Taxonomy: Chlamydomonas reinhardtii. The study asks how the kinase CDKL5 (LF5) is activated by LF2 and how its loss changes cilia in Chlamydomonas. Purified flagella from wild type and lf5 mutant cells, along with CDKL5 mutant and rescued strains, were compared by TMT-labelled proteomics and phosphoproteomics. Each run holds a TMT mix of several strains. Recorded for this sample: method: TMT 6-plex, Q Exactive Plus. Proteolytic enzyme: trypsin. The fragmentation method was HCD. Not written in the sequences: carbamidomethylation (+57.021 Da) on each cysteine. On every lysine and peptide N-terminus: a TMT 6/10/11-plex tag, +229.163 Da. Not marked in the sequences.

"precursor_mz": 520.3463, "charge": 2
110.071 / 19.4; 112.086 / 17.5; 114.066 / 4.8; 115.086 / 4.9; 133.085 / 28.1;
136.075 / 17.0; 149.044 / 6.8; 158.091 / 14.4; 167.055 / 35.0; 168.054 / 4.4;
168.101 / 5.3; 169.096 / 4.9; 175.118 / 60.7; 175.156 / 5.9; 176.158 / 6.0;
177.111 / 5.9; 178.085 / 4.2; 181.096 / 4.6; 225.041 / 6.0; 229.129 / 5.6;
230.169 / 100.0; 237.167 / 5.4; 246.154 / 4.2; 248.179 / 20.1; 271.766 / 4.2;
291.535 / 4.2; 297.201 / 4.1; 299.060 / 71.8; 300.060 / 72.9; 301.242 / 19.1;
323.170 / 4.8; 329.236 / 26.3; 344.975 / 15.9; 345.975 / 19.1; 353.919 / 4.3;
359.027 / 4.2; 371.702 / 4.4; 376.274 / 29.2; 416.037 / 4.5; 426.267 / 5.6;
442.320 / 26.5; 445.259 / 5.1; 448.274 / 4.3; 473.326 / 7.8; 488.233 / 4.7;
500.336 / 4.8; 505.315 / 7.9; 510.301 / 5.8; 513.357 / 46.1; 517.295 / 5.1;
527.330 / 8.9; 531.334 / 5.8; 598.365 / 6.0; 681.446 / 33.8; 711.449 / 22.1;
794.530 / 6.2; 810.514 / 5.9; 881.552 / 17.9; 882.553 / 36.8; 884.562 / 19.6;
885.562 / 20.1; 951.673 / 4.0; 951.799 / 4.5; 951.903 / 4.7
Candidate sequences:
  VLAPALAR (very strong)
Modified residues: only the fixed ones | Monoisotopic mass: 1038.6753 Da | Explained intensity: 40% | Protein: Uncharacterized protein (CHLRE_12g495250v5, A0A2K3D212) | Species: Chlamydomonas reinhardtii | Observed mass: 1038.678 Da
Fragment ions: {"R-NH3 immonium": 112.086, "y1-NH3": 158.091, "y1": 175.118, "y2-NH3": 229.129, "cleaved tag": 230.169, "y2": 246.154, "a1": 301.242, "b1": 329.236, "b2": 442.320, "y5-NH3": 510.301, "b3": 513.357, "y5": 527.330, "y6": 598.365, "b5": 681.446, "y7": 711.449, "b6": 794.530}